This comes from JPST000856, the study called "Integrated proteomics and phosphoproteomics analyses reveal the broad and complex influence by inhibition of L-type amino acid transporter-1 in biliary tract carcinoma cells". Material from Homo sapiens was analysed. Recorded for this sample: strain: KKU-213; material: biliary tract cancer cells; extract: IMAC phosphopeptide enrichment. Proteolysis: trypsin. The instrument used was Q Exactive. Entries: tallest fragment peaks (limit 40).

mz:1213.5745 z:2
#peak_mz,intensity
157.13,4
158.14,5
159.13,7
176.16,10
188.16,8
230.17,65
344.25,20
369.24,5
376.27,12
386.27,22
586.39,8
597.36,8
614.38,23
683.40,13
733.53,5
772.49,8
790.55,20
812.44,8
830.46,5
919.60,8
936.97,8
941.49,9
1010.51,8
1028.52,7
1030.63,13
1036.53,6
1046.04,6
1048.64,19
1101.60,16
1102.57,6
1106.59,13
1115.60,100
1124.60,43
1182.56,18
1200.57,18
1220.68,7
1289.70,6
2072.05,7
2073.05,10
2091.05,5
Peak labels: y1 at 376.27, y2 at 733.53, y3 at 790.55, y4 at 919.60, y5 at 1048.64, y7 at 1220.68, b1 at 386.27, b3 at 614.38, y5-H2O at 1030.63, y8-H3PO4 at 1289.70, b3-NH3 at 597.36, b4-H3PO4 at 683.40, b5-H3PO4 at 812.44, b6-H3PO4 at 941.49, a3 at 586.39, intact tag at 230.17
Likeliest peptide: [TMT6plex]-RVES[Phospho]EES[Phospho]GDEEGK[TMT6plex]K[TMT6plex]
Conf.: 99%
Molecular formula: C86[13C]12H165N22[15N]3O41P2; Calculated mass: 2425.1384 Da; Backbone bonds with an ion: 8 of 13; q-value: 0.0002; Organism: Homo sapiens; Observed mass: 2425.134 Da; Order taken from the database: V2-E3, S4-S7, G8-D9